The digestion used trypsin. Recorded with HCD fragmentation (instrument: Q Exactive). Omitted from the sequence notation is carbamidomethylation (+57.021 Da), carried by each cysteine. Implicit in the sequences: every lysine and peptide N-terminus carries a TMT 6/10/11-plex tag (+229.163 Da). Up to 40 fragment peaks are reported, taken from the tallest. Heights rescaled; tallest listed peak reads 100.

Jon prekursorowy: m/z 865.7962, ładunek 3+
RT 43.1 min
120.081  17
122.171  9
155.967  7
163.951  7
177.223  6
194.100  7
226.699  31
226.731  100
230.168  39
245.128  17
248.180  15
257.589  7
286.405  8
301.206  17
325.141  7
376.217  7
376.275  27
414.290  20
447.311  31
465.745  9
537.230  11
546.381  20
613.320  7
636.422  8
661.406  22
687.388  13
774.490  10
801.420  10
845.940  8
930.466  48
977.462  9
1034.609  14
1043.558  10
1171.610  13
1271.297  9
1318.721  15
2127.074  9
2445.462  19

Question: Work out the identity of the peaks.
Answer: 376.275 = y1, 447.311 = y2, 546.381 = y3, 661.406 = y4, 774.490 = y5, 301.206 = b1, 687.388 = b5, 801.420 = b6, 930.466 = b7, 1043.558 = b8, 1171.610 = b9, 120.081 = F immonium, 230.168 = cleaved tag

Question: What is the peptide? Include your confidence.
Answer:
#1 AASLDNEIQFVETSSIDVAK - near certain

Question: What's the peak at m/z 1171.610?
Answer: The ion b9 gives the peak at m/z 1171.610; it corresponds to the first 9 residues (AASLDNEIQ), charge 1+.

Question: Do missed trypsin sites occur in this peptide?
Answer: No missed sites.